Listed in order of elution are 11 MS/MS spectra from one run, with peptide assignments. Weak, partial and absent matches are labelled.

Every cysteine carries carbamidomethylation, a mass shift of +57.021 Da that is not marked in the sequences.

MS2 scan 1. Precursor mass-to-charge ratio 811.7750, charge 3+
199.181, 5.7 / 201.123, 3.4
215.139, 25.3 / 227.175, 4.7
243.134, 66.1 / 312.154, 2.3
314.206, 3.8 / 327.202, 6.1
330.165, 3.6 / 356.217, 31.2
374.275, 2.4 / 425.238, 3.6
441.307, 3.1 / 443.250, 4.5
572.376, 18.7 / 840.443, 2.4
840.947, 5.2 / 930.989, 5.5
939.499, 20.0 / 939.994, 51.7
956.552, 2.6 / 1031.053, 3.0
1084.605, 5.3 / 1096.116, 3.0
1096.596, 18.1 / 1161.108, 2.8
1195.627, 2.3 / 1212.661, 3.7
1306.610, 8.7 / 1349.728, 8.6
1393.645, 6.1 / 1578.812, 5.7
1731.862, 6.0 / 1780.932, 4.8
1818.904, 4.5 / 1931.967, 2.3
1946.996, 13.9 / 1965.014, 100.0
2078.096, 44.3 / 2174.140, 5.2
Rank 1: none found

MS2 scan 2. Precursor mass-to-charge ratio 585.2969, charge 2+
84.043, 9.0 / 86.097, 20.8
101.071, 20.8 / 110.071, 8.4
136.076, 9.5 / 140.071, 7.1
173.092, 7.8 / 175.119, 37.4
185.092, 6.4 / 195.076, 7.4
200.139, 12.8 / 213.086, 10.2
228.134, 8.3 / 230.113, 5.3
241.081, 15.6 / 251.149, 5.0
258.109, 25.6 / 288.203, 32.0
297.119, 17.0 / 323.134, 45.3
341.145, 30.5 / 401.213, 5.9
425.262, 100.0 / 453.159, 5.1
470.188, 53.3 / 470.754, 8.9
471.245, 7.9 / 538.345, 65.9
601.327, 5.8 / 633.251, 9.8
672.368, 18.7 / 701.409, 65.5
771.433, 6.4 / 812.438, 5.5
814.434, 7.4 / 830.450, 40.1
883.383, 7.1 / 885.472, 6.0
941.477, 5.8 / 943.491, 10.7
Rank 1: unidentified

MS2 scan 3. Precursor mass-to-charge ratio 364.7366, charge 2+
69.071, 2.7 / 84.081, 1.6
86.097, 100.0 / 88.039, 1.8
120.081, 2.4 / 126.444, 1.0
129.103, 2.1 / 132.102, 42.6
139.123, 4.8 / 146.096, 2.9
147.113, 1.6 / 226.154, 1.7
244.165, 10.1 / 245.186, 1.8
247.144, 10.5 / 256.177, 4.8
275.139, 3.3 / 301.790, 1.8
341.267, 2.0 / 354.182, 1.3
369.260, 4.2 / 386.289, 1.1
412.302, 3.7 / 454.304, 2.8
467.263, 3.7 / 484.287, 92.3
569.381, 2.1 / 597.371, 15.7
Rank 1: no confident match

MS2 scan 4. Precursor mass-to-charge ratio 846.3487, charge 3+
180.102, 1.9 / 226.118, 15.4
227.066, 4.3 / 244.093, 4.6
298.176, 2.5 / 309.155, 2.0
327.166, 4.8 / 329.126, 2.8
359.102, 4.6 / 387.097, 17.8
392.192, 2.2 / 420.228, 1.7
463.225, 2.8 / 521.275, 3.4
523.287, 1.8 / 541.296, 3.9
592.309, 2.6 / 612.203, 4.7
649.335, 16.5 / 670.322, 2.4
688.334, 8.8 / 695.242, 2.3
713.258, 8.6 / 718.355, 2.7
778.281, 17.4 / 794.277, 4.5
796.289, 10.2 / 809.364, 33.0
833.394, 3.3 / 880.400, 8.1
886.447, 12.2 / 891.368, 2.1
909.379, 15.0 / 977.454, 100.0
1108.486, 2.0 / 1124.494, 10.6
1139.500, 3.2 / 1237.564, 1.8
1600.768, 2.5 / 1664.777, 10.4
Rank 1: no confident match

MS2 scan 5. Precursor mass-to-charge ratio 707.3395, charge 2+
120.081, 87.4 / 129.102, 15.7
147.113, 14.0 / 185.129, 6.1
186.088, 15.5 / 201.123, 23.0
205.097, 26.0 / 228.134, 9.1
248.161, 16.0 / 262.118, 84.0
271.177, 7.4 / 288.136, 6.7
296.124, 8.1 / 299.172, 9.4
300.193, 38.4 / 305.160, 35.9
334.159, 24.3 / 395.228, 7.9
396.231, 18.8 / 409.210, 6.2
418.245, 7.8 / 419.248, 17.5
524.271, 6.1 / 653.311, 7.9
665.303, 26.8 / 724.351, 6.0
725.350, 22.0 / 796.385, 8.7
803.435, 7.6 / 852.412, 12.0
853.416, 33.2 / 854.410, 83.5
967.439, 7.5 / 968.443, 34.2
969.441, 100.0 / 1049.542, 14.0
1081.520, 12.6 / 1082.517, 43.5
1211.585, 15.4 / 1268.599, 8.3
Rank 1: none found
Seems to contain ions of: FGGALDGAAEEFTK (2+), giving y1 147.113, b2 205.097, y2 248.161, b3 262.118, y3 395.228, y4 524.271, y5 653.311, y6 724.351, y8 852.412, y9 967.439

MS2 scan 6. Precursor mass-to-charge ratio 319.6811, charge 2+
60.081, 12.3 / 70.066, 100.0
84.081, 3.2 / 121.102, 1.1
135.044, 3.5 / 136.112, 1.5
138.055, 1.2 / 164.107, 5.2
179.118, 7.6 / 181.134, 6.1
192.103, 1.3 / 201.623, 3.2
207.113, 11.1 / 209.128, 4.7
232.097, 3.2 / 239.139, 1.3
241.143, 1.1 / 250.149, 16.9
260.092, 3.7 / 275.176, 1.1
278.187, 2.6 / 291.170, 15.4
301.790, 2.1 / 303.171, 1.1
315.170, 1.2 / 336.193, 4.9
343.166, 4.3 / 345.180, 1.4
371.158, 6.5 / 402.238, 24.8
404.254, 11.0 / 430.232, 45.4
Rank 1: unidentified

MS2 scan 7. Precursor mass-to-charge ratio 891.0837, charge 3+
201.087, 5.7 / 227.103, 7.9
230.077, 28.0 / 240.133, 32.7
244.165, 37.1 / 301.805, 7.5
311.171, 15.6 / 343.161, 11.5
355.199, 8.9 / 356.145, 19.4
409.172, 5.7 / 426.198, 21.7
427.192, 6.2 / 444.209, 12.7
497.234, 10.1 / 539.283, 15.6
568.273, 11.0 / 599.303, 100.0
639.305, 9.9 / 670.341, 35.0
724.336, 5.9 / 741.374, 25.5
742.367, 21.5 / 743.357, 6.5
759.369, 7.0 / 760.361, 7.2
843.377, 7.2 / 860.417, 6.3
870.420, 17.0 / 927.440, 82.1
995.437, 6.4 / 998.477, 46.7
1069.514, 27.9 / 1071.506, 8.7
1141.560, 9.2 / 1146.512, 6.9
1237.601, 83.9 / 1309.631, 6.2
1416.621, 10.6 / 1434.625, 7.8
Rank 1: no confident match

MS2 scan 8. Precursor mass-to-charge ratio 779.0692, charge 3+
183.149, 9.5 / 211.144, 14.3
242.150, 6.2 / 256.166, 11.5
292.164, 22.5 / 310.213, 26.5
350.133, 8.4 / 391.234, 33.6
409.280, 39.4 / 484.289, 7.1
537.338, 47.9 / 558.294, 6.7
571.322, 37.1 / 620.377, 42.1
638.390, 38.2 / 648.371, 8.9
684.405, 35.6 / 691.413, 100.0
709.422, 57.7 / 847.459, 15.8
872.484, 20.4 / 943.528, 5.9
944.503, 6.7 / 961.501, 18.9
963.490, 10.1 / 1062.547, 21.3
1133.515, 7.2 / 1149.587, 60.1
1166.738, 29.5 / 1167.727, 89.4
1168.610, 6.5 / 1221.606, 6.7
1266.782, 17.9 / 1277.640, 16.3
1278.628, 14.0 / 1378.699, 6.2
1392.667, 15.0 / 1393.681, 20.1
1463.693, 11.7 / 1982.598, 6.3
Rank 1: no reliable match

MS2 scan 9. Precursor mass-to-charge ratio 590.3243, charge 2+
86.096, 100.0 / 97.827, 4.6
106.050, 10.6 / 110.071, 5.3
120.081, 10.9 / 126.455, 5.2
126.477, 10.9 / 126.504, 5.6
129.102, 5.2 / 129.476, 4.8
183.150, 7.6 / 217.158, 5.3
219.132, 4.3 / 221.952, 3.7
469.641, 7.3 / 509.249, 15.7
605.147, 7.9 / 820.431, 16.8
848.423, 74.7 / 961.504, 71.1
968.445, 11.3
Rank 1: unidentified

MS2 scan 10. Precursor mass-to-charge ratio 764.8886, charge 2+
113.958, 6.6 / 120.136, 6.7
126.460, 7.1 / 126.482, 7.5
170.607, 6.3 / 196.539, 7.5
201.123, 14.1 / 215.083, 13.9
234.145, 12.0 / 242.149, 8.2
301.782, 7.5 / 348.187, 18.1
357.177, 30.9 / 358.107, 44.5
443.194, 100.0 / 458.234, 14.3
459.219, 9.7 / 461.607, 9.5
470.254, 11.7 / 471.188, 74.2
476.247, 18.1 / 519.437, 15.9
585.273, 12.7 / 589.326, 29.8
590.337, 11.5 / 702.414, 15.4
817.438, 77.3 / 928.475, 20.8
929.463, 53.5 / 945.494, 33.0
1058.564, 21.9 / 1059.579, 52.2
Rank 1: unassigned

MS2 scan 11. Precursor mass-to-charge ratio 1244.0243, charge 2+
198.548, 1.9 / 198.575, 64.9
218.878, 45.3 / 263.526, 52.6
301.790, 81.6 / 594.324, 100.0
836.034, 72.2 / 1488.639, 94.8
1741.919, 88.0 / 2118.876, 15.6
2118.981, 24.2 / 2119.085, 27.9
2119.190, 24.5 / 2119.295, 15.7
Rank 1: unassigned

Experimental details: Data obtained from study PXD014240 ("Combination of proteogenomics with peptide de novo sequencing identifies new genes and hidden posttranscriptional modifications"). Taxon: Sordaria macrospora. Conditions of this sample: strain: R19027 (wild type); genotype: wild type; genome: PRJNA391581; material: mycelium; time: 7 days; medium: BMM liquid medium; method: trypsin digestion, pH 8. Cleavage enzyme: trypsin.